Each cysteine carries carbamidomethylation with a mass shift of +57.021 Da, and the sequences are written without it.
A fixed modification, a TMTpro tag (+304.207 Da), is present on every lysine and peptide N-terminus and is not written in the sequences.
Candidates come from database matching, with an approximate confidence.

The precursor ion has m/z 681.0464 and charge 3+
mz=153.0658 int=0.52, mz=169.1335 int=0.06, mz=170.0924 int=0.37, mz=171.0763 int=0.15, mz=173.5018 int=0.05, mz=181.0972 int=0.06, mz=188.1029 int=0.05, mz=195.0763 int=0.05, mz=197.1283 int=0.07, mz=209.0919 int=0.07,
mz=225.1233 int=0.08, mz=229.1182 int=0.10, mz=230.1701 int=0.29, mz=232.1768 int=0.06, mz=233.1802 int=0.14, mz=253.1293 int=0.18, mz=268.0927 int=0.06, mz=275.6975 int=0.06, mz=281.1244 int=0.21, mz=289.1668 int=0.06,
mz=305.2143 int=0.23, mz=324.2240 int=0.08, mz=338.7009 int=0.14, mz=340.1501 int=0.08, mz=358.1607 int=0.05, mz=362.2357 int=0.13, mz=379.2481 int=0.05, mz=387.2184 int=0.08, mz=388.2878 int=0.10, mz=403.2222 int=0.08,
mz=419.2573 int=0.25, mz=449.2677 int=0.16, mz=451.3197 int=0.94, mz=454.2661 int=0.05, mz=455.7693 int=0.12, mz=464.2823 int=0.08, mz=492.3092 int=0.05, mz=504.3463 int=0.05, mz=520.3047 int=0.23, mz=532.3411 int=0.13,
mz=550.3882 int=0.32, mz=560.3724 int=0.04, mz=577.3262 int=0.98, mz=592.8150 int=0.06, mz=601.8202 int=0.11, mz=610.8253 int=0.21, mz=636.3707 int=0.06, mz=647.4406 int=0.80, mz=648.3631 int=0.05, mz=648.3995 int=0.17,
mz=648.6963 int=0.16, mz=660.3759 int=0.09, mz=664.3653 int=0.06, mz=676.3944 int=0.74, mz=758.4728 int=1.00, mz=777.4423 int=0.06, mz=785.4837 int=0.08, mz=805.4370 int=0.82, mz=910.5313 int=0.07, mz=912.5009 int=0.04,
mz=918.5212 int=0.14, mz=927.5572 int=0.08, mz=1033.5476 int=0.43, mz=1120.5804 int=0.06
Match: GSAGVELNSM[Oxidation]QPVK
Probability correct: 99%
Molecular formula: C75[13C]14H151N19[15N]4O28S
Calculated monoisotopic mass: 2040.1171 Da
Error: +0.1 ppm
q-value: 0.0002
Taxon: Rattus norvegicus
Precursor neutral mass: 2040.117 Da
Order not shown by the fragments: N8-Q11
Peak labels:
169.1335  int(PV-CO)
197.1283  int(PV)
229.1182  int(VE)
275.6975  y2++
305.2143  tag ion
324.2240  y3++
362.2357  b1+
449.2677  b2+
451.3197  y1+
492.3092  a3+
520.3047  b3+
550.3882  y2+
577.3262  b4+
647.4406  y3+
648.3995  a5+
676.3944  b5+
758.4728  y4-NH3+
777.4423  a6+
805.4370  b6+
918.5212  b7+

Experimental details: Sample origin: Rattus norvegicus. Conditions of this sample: material: whole brain. Peptides were generated by digestion with trypsin. Measured on Orbitrap Fusion (HCD).